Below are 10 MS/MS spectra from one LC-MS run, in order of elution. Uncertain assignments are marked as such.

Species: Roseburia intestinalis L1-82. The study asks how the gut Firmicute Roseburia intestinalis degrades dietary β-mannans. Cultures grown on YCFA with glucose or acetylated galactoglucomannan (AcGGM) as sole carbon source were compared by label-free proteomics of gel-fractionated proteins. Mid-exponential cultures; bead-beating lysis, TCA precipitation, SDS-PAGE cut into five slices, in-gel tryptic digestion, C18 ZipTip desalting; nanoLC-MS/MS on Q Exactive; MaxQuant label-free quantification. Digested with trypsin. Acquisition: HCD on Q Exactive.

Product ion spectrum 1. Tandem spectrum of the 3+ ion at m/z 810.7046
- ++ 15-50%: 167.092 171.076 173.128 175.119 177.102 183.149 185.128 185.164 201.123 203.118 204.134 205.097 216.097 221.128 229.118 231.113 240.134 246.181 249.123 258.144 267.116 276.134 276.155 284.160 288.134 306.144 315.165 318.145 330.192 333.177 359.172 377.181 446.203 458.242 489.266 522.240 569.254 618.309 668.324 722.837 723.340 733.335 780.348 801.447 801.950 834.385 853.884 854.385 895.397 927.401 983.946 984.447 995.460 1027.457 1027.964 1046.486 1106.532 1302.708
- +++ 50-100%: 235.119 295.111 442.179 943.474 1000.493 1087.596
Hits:
* AGFTSIM(ox)FDGSH(cam)YPIDENVEK, favoured, 70%
Neutral mass: 2429.092 Da
Marked peaks:
| m/z | ion |
|---|---|
| 258.144 | y2-H2O |
| 276.134 | b3 |
| 276.155 | y2 |
| 288.134 | int GFT-H2O |
| 306.144 | int GFT |
| 359.172 | b4-H2O |
| 377.181 | b4 |
| 446.203 | b5-H2O |
| 489.266 | y4 |
| 569.254 | int PIDEN |
| 618.309 | y5 |
| 668.324 | int PIDENV |
| 722.837 | y12^2 |
| 723.340 | y12^2 isotope |
| 733.335 | y6 |
| 780.348 | y13^2 |
| 853.884 | y14^2 |
| 854.385 | y14^2 isotope |
| 927.401 | y15^2 |
| 943.474 | y8 |
| 983.946 | y16^2 |
| 984.447 | y16^2 isotope |
| 995.460 | y17-CH4SO^2 |
| 1027.457 | y17^2 |
| 1027.964 | y17^2 isotope |
| 1106.532 | y9 |

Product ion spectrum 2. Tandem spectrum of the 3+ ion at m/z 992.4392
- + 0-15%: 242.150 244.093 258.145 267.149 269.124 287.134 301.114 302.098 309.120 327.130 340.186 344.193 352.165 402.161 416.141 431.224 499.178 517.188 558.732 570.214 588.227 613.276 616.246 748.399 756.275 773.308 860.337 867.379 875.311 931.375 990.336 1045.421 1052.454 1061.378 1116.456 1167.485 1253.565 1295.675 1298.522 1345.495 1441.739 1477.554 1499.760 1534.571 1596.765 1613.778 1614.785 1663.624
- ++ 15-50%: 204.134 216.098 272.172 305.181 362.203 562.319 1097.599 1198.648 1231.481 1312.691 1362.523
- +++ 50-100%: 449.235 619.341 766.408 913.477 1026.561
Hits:
* GIASM(ox)HC(cam)SANADMN(deam)GENTAIFFGLSGTGK, secure, 98%
Molecular formula: C123H191N35O45S3
Share of listed intensity explained: 88%
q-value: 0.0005
Neutral mass: 2974.296 Da
Marked peaks:
| m/z | ion |
|---|---|
| 204.134 | y2 |
| 216.098 | int NT |
| 242.150 | b3 |
| 244.093 | int EN |
| 258.145 | int GLS |
| 269.124 | int NTA-H2O |
| 287.134 | int NTA |
| 301.114 | int NAD |
| 302.098 | int N(deam)GE |
| 305.181 | y3 |
| 344.193 | y4-H2O |
| 352.165 | int FFG |
| 362.203 | y4 |
| 402.161 | int GENT |
| 416.141 | int N(deam)GEN |
| 431.224 | y5-H2O |
| 449.235 | y5 |
| 558.732 | b11^2 |
| 562.319 | y6 |
| 613.276 | b6 |
| 616.246 | b12^2 |
| 619.341 | y7 |
| 748.399 | y8-H2O |
| 766.408 | y8 |
| 773.308 | b7 |
| 860.337 | b8 |
| 867.379 | b9-CH4SO |
| 913.477 | y9 |
| 931.375 | b9 |
| 1026.561 | y10 |
| 1045.421 | b10 |
| 1052.454 | b11-CH4SO |
| 1097.599 | y11 |
| 1116.456 | b11 |
| 1167.485 | b12-CH4SO |
| 1198.648 | y12 |
| 1231.481 | b12 |
| 1298.522 | b13-CH4SO |
| 1312.691 | y13 |
| 1345.495 | b13-NH3 |
| 1362.523 | b13 |
| 1441.739 | y14 |
| 1477.554 | b14 |
| 1534.571 | b15 |
| 1596.765 | y16-NH3 |
| 1613.778 | y16 |
| 1614.785 | y16 isotope |
| 1663.624 | b16 |

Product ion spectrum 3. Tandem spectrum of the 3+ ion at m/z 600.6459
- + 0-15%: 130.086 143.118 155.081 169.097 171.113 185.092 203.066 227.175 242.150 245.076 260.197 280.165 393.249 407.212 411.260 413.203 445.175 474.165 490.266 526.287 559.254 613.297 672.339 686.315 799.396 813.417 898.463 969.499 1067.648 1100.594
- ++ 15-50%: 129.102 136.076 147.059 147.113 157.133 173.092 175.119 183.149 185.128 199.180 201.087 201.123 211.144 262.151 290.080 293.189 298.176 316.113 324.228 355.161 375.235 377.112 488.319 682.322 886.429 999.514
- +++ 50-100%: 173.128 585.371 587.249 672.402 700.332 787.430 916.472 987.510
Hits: not identified
Neutral mass: 1798.916 Da

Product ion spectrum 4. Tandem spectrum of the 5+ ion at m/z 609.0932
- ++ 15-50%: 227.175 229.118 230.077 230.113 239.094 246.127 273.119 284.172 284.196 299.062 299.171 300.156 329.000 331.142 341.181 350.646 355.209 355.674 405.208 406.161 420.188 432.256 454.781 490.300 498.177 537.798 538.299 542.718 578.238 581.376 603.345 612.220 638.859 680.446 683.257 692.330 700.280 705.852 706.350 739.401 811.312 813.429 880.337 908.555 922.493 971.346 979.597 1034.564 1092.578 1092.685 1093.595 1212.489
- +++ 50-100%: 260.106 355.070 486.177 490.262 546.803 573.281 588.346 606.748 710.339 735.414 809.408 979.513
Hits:
* DNMHNAQC(cam)LAGMAFSNALLGIVHSMAHK with an M+3 precursor, probable, 90%
* DNMHNAQC(cam)LAGMAFSN(deam)ALLGIVHSMAHK with an M+2 precursor, outside chance, 5%
Molecular formula: C128H204N40O38S4
Share of listed intensity explained: 60%
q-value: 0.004
Neutral mass: 3040.430 Da (M+3 peak)
Marked peaks under the best match:
| m/z | ion |
|---|---|
| 227.175 | int LL |
| 230.077 | b2 |
| 260.106 | int AGM |
| 273.119 | int SNA |
| 284.172 | y2 |
| 284.196 | int LLG |
| 299.171 | int NAL |
| 331.142 | int AGMA |
| 355.209 | y3 |
| 355.674 | y6^2 |
| 405.208 | y7^2 |
| 406.161 | b7^2 |
| 420.188 | int AFSN |
| 486.177 | b8^2 |
| 490.262 | y9^2 |
| 498.177 | b4 |
| 537.798 | y10-H2O^2 |
| 538.299 | y10-H2O^2 isotope |
| 542.718 | b9^2 |
| 546.803 | y10^2 |
| 573.281 | y5 |
| 578.238 | b10^2 |
| 603.345 | y11^2 |
| 606.748 | b11^2 |
| 612.220 | b5 |
| 638.859 | y12^2 |
| 683.257 | b6 |
| 692.330 | y6-H2O |
| 710.339 | y6 |
| 739.401 | y14^2 |
| 809.408 | y7 |
| 811.312 | b7 |
| 922.493 | y8 |
| 971.346 | b8 |
| 979.513 | y9 |
| 1212.489 | b11 |

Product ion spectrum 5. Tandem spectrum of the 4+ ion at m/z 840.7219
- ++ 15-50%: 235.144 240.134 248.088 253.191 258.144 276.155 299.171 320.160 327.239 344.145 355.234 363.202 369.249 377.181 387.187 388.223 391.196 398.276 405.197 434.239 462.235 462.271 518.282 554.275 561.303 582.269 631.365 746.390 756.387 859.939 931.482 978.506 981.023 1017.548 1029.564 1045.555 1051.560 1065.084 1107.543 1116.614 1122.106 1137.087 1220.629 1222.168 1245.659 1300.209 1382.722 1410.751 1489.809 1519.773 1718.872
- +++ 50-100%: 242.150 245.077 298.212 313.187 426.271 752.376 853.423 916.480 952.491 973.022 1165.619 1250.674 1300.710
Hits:
* IAIAGIGYVGLSNAILLAQHHEVTAVDIIEEK with an M+2 precursor, secure, 99%
Molecular formula: C152H249N39O46
Share of listed intensity explained: 56%
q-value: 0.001
Neutral mass: 3358.858 Da (M+2 peak)
Marked peaks:
| m/z | ion |
|---|---|
| 242.150 | int IAG |
| 258.144 | y2-H2O |
| 276.155 | y2 |
| 298.212 | b3 |
| 299.171 | int NAI |
| 313.187 | int LAQ |
| 320.160 | int GYV |
| 355.234 | int IAGI |
| 369.249 | b4 |
| 377.181 | int GYVG |
| 387.187 | y3-H2O |
| 391.196 | int GIGY |
| 398.276 | a5 |
| 405.197 | y3 |
| 426.271 | b5 |
| 518.282 | y4 |
| 631.365 | y5 |
| 746.390 | y6 |
| 859.939 | y15^2 |
| 973.022 | y17^2 |
| 1017.548 | y9 |
| 1029.564 | y18^2 |
| 1065.084 | y19^2 |
| 1116.614 | y10 |
| 1122.106 | y20^2 |
| 1165.619 | y21^2 |
| 1222.168 | y22^2 |
| 1245.659 | y11 |
| 1250.674 | y23^2 |
| 1300.209 | y24^2 |
| 1300.710 | y24^2 isotope |
| 1382.722 | y12 |
| 1519.773 | y13 |
| 1718.872 | y15 |

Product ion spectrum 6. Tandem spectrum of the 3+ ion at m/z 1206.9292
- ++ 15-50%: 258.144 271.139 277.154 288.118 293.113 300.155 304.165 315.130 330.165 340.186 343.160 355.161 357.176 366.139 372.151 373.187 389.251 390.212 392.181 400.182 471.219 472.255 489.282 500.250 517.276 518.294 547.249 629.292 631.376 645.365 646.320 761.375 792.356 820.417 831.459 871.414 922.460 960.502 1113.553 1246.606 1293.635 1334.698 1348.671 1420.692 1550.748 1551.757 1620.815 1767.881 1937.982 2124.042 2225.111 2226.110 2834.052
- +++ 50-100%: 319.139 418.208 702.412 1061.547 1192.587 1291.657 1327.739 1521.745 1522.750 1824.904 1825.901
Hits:
* VFGNVEYIDAQ(deam)GVTGELGFVTEVMTEEALENKK with an M+1 precursor, uncertain, 50%
* VFGNVEYIDAQGVTGELGFVTEVMTEEALENKK with an M+2 precursor, uncertain, 40%
Neutral mass: 3617.766 Da (M+1 peak)
Marked peaks under the best match:
| m/z | ion |
|---|---|
| 258.144 | int GVT |
| 271.139 | int GNV |
| 277.154 | int YI |
| 288.118 | int TGE |
| 293.113 | int EY |
| 300.155 | int IDA |
| 304.165 | b3 |
| 319.139 | int FGN |
| 330.165 | int VTE |
| 343.160 | int NVE |
| 357.176 | int LEN |
| 389.251 | y3 |
| 390.212 | a4 |
| 392.181 | int VEY |
| 400.182 | int GNVE |
| 418.208 | b4 |
| 489.282 | a5 |
| 500.250 | b5-NH3 |
| 517.276 | b5 |
| 518.294 | y4 |
| 629.292 | b6-NH3 |
| 631.376 | y5 |
| 646.320 | b6 |
| 702.412 | y6 |
| 761.375 | y13^2 |
| 792.356 | b7-NH3 |
| 831.459 | y7 |
| 922.460 | b8 |
| 960.502 | y8 |
| 1061.547 | y9 |
| 1192.587 | y10 |
| 1246.606 | y23-H2O^2 |
| 1291.657 | y11 |
| 1420.692 | y12 |
| 1521.745 | y13 |
| 1522.750 | y13 isotope |
| 1620.815 | y14 |
| 1767.881 | y15 |
| 1824.904 | y16 |
| 1825.901 | y16 isotope |
| 1937.982 | y17 |
| 2124.042 | y19 |
| 2225.111 | y20 |
| 2226.110 | y20 isotope |

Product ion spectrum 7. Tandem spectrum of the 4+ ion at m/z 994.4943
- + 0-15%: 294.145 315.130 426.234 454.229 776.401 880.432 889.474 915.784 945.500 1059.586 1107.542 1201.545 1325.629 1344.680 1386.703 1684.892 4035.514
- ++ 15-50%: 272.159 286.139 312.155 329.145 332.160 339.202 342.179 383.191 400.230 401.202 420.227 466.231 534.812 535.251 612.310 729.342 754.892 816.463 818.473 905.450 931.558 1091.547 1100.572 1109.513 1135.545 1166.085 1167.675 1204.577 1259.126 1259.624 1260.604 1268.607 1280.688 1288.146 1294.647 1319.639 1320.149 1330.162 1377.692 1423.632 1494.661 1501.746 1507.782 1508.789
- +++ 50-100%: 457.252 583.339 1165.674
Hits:
* ASIEAQEMLNNLAAWMEESGIEFKDPHLTLQSITR with an M+2 precursor, favoured, 80%
Neutral mass: 3973.948 Da (M+2 peak)
Marked peaks:
| m/z | ion |
|---|---|
| 272.159 | b3 |
| 329.145 | int EAQ |
| 342.179 | int LNN |
| 383.191 | b4-H2O |
| 401.202 | b4 |
| 454.229 | b5-H2O |
| 534.812 | y9^2 |
| 583.339 | y10^2 |
| 729.342 | b7 |
| 818.473 | y7 |
| 931.558 | y8 |
| 1100.572 | y19^2 |
| 1165.674 | y10 |
| 1166.085 | y20^2 |
| 1201.545 | b11 |
| 1259.126 | y21^2 |
| 1259.624 | y21^2 isotope |
| 1280.688 | y11 |
| 1294.647 | y22^2 |
| 1330.162 | y23^2 |
| 1377.692 | y24-H2O^2 |
| 1386.703 | y24^2 |
| 1684.892 | y14 |

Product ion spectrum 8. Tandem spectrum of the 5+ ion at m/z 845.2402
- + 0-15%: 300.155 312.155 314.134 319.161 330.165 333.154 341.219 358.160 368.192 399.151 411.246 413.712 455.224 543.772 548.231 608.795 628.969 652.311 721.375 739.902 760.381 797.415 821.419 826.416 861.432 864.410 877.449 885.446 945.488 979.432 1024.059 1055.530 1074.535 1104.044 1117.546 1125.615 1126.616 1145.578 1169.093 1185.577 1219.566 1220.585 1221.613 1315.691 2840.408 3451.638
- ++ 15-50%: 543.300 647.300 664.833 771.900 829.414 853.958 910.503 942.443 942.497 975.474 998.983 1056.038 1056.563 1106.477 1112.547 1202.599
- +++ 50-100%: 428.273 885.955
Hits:
* LGETYNVGGHNEKQNIEIINIIIDTLLEM(ox)LPADDPRR with an M+2 precursor, probable, 85%
Molecular formula: C183H299N51O61S
Share of listed intensity explained: 61%
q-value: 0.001
Neutral mass: 4221.165 Da (M+2 peak)
Marked peaks:
| m/z | ion |
|---|---|
| 300.155 | b3 |
| 312.155 | int IDT-H2O |
| 330.165 | int IDT |
| 341.219 | int IIN |
| 399.151 | int PADD |
| 411.246 | y3-NH3 |
| 413.712 | y7^2 |
| 428.273 | y3 |
| 543.300 | y4 |
| 543.772 | y9^2 |
| 664.833 | y11^2 |
| 721.375 | y12^2 |
| 739.902 | y13-CH4SO^2 |
| 771.900 | y13^2 |
| 797.415 | y14-CH4SO^2 |
| 826.416 | y7 |
| 829.414 | y14^2 |
| 853.958 | y15-CH4SO^2 |
| 877.449 | y15-NH3^2 |
| 885.955 | y15^2 |
| 910.503 | y16-CH4SO^2 |
| 942.443 | b17^2 |
| 942.497 | y16^2 |
| 998.983 | b18^2 |
| 1055.530 | b19^2 |
| 1056.038 | b19^2 isotope |
| 1104.044 | b20-NH3^2 |
| 1112.547 | b20^2 |
| 1169.093 | b21^2 |

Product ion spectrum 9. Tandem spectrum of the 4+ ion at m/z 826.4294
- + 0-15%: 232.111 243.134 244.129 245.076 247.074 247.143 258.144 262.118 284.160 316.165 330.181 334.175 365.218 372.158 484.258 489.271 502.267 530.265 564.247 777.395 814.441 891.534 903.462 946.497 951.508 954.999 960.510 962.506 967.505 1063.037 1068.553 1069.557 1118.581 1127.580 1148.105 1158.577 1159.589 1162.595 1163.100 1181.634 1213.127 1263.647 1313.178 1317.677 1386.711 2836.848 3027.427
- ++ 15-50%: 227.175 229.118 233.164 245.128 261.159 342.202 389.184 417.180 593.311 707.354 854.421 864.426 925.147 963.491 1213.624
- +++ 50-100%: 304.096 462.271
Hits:
* GMDIIFVTTAKTDEEARELLTLFNMPFAK with an M+1 precursor, secure, 99%
Molecular formula: C149H237N35O45S2
Share of listed intensity explained: 79%
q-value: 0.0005
Neutral mass: 3301.688 Da (M+1 peak)
Marked peaks:
| m/z | ion |
|---|---|
| 227.175 | int II |
| 229.118 | int DI |
| 233.164 | int IF-CO |
| 243.134 | int EL |
| 245.076 | int DE |
| 245.128 | int PF |
| 247.074 | int MD |
| 247.143 | int FV |
| 261.159 | int IF |
| 262.118 | int FN |
| 304.096 | b3 |
| 316.165 | int PFA |
| 342.202 | int DII |
| 365.218 | y3 |
| 389.184 | a4 |
| 417.180 | b4 |
| 462.271 | y4 |
| 484.258 | y8^2 |
| 489.271 | int DIIF |
| 502.267 | a5 |
| 530.265 | b5 |
| 593.311 | y5 |
| 707.354 | y6 |
| 854.421 | y7 |
| 954.999 | y16^2 |
| 962.506 | y25^3 |
| 967.505 | y8 |
| 1063.037 | y18^2 |
| 1068.553 | y9 |
| 1069.557 | y9 isotope |
| 1159.589 | b21-NH3^2 |
| 1162.595 | y20^2 |
| 1163.100 | y20^2 isotope |
| 1181.634 | y10 |
| 1213.127 | y21^2 |
| 1213.624 | y21^2 isotope |
| 1263.647 | y22^2 |
| 1313.178 | y23^2 |
| 1386.711 | y24^2 |

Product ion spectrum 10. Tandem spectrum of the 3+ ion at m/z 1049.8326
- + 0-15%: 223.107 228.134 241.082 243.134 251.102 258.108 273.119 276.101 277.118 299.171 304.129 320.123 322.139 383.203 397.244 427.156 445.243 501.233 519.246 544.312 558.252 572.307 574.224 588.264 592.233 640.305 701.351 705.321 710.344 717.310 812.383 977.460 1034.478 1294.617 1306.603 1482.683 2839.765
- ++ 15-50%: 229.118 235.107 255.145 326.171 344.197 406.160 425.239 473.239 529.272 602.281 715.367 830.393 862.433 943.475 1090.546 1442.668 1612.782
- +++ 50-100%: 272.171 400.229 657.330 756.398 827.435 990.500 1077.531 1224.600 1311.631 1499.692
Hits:
* DLPVFEELFGDGSQLGMSFSYAVQEQPR with an M+1 precursor, probable, 95%
Molecular formula: C141H208N34O46S
Share of listed intensity explained: 90%
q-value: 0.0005
Neutral mass: 3146.476 Da (M+1 peak)
Marked peaks:
| m/z | ion |
|---|---|
| 223.107 | int SY-CO |
| 228.134 | int VQ |
| 229.118 | b2 |
| 235.107 | int SF |
| 243.134 | int EL |
| 251.102 | int SY |
| 255.145 | y2-NH3 |
| 258.108 | int QE |
| 272.171 | y2 |
| 273.119 | int GSQ |
| 276.101 | int GMS |
| 277.118 | int FE |
| 299.171 | int QLG |
| 304.129 | int SFS-H2O |
| 320.123 | int FGD |
| 322.139 | int SFS |
| 326.171 | b3 |
| 344.197 | int PVF |
| 383.203 | y3-NH3 |
| 397.244 | a4 |
| 400.229 | y3 |
| 406.160 | int FEE |
| 425.239 | b4 |
| 473.239 | int PVFE |
| 519.246 | int FEEL |
| 529.272 | y4 |
| 544.312 | a5 |
| 572.307 | b5 |
| 602.281 | int PVFEE |
| 640.305 | y5-NH3 |
| 657.330 | y5 |
| 701.351 | b6 |
| 715.367 | int PVFEEL |
| 756.398 | y6 |
| 812.383 | b7-H2O |
| 827.435 | y7 |
| 830.393 | b7 |
| 943.475 | b8 |
| 990.500 | y8 |
| 1077.531 | y9 |
| 1090.546 | b9 |
| 1224.600 | y10 |
| 1311.631 | y11 |
| 1442.668 | y12 |
| 1499.692 | y13 |
| 1612.782 | y14 |